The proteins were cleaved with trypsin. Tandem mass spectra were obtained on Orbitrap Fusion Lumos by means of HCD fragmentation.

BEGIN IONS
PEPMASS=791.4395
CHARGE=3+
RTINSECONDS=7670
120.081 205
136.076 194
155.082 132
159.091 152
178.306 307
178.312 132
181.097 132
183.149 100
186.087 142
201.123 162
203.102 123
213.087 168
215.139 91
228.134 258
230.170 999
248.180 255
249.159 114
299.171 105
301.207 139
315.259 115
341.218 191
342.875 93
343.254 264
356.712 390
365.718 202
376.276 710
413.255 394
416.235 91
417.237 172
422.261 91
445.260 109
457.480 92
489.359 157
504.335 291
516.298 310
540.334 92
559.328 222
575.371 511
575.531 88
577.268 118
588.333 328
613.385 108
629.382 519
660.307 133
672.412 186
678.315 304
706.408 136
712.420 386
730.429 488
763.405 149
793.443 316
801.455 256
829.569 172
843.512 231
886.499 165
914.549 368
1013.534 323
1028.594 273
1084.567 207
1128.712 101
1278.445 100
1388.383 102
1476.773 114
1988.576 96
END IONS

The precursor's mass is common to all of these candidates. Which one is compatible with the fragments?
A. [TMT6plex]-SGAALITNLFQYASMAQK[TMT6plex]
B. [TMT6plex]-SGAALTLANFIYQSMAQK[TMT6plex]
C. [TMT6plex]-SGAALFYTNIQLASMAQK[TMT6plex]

Choose B, [TMT6plex]-SGAALTLANFIYQSMAQK[TMT6plex]. How many b and y ions match? 9 for A, 13 for B and 8 for C.

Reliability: 99%
Marked peaks: 120.08 = immonium F; 136.08 = immonium Y; 230.17 = whole tag; 299.17 = internal LAN; 376.28 = y1; 445.26 = b3; 504.34 = y2; 516.30 = b4; 575.37 = y3; 629.38 = b5; 706.41 = y4; 712.42 = b6-H2O; 730.43 = b6; 793.44 = y5; 843.51 = b7; 914.55 = b8; 1028.59 = b9; 1084.57 = y7